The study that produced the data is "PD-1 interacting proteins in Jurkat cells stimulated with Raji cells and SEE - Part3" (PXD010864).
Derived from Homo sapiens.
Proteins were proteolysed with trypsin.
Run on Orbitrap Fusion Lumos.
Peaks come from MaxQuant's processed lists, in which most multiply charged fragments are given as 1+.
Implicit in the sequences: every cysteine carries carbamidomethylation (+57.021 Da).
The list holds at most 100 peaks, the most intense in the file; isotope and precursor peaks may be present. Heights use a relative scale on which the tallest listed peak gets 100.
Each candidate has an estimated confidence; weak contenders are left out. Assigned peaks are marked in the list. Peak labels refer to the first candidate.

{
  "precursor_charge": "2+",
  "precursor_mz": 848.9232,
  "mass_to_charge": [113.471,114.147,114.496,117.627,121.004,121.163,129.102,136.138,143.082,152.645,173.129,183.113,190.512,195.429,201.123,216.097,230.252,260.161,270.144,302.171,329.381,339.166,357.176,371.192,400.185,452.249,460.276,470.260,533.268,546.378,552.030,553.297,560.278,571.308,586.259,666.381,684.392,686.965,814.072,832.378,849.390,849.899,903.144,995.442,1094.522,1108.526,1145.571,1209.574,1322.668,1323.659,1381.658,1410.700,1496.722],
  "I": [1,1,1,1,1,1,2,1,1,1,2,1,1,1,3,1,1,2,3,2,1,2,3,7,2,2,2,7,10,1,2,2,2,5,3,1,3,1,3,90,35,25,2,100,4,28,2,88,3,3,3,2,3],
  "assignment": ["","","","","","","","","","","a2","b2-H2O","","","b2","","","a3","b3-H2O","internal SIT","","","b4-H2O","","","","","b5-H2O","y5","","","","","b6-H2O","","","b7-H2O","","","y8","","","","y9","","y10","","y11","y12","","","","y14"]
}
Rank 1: VTSSITIYPSDSSSPR [0.90]
PTMs: none | Mass error: +0.2 ppm | Share of listed intensity explained: 74% | Protein: Leucine zipper protein 1 (LUZP1, Q86V48) | Position in protein: 792-807 | Protein's organism: Homo sapiens | Order not fixed by the main ion series: V1-T2, P9-D11, S12-R16